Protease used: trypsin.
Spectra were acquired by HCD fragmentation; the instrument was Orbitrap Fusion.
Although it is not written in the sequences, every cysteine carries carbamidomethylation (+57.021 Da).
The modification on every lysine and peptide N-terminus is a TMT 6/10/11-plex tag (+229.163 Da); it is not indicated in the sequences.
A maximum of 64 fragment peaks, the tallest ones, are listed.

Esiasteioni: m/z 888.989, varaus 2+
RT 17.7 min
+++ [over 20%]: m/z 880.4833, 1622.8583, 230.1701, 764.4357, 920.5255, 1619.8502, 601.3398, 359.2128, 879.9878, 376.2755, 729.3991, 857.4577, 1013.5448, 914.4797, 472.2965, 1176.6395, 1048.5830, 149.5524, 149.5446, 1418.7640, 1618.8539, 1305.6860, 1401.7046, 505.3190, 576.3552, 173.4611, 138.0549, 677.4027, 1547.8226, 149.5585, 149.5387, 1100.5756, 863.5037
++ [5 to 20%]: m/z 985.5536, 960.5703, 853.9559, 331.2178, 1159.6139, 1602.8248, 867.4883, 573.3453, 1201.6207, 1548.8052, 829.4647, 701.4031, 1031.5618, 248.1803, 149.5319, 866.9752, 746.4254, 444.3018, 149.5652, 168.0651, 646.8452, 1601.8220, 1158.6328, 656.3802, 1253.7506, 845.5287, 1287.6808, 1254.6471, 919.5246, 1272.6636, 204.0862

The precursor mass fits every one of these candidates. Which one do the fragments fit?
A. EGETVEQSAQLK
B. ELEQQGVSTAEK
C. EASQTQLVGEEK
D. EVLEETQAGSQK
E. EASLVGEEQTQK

Final answer: B, ELEQQGVSTAEK.

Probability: 99%
Fragment assignments:
376.2755  y_1
505.3190  y_2
576.3552  y_3
677.4027  y_4
764.4357  y_5
863.5037  y_6
920.5255  y_7
1048.5830  y_8
1176.6395  y_9
1305.6860  y_10
1418.7640  y_11
359.2128  b_1
472.2965  b_2
601.3398  b_3
729.3991  b_4
857.4577  b_5
914.4797  b_6
1013.5448  b_7
1100.5756  b_8
1201.6207  b_9
1272.6636  b_10
1401.7046  b_11
746.4254  y_5-H2O
1031.5618  y_8-NH3
1158.6328  y_9-H2O
1159.6139  y_9-NH3
1287.6808  y_10-H2O
1254.6471  b_10-H2O
331.2178  a_1
444.3018  a_2
573.3453  a_3
701.4031  a_4
829.4647  a_5
985.5536  a_7
879.9878  parent-H2O++
880.4833  parent-NH3++
230.1701  tag ion